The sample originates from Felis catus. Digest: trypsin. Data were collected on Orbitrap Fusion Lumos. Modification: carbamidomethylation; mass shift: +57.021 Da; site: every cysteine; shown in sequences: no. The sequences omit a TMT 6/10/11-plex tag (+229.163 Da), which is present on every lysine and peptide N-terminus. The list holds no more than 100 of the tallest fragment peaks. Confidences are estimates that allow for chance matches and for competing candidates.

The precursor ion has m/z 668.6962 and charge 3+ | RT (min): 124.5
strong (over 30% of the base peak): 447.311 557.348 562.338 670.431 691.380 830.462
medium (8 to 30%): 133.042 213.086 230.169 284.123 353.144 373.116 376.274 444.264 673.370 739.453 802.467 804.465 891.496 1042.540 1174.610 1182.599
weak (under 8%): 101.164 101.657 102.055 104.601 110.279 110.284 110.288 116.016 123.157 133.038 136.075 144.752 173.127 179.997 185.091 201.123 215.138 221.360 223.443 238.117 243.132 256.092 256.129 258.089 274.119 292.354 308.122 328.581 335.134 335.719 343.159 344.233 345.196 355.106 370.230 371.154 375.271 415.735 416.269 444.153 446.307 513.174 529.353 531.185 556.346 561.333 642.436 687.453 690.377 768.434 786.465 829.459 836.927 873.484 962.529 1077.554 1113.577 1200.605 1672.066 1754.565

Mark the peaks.
* 670.431 = b4
* 557.348 = b3
* 830.462 = b5
* 691.380 = y4
* 447.311 = y2
* 562.338 = y3
* 376.274 = y1
* 213.086 = int PD
* 444.264 = b2
* 133.042 = immonium C(cam)
* 891.496 = y6
* 1182.599 = b9-H2O
* 804.465 = y5
* 373.116 = int CPD
* 284.123 = int PDA
* 802.467 = a5
* 230.169 = whole tag
* 673.370 = y4-H2O
* 1042.540 = b7
* 1174.610 = y9
* 345.196 = b1
* 173.127 = int SL-CO
* 529.353 = a3
* 962.529 = y7
* 371.154 = int PDAS
* 416.269 = a2
* 1200.605 = b9
* 1113.577 = b8
* 642.436 = a4
* 185.091 = int PD-CO
* 873.484 = y6-H2O
* 444.153 = int CPDA
* 215.138 = int LE-CO
* 201.123 = int SL
* 1077.554 = y8
* 258.089 = int CP
* 243.132 = int LE
* 274.119 = int IC
* 102.055 = immonium E

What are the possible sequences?
DVLICPDASLEDAK - 99%